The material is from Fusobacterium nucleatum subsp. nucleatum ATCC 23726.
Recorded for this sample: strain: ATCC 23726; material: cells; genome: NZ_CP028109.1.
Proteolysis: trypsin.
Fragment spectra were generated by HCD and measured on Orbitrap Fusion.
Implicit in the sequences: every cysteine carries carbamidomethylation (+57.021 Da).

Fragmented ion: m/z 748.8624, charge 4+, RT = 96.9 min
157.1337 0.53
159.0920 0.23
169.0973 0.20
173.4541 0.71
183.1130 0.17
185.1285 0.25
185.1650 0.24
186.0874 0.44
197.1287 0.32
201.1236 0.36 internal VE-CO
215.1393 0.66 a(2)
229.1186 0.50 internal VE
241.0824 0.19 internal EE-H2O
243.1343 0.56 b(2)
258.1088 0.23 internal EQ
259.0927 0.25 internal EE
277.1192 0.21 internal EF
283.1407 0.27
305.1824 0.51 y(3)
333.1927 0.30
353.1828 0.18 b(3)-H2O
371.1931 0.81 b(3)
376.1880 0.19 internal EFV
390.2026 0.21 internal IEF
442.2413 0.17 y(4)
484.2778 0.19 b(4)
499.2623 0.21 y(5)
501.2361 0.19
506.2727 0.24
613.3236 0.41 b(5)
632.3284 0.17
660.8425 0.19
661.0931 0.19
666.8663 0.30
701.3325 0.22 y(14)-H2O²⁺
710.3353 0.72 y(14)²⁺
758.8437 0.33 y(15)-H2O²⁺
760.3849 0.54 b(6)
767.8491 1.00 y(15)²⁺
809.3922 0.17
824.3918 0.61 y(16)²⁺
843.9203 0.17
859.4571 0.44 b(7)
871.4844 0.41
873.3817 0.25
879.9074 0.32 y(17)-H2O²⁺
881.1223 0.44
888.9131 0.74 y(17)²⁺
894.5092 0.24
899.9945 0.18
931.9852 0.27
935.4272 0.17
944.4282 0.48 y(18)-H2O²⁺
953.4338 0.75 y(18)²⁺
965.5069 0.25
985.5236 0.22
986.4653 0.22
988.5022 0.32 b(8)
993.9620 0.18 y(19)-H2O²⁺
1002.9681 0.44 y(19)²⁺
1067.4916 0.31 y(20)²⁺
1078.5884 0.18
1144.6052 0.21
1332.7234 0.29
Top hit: IEQIEFVEVEELDSTERGEGGFGHTGK
Estimated confidence: 99%
Lower-ranked matches: none in contention
Chemical formula: C129H198N34O48 | Mass error: +3.6 ppm | Bond coverage: 15 of 26 | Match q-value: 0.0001 | Protein match: Deoxyuridine 5'-triphosphate nucleotidohydrolase (dut, D5RAC8) | Measured neutral mass: 2991.420 Da | Order taken from the database: I1-E2, S14-F22, T25-K27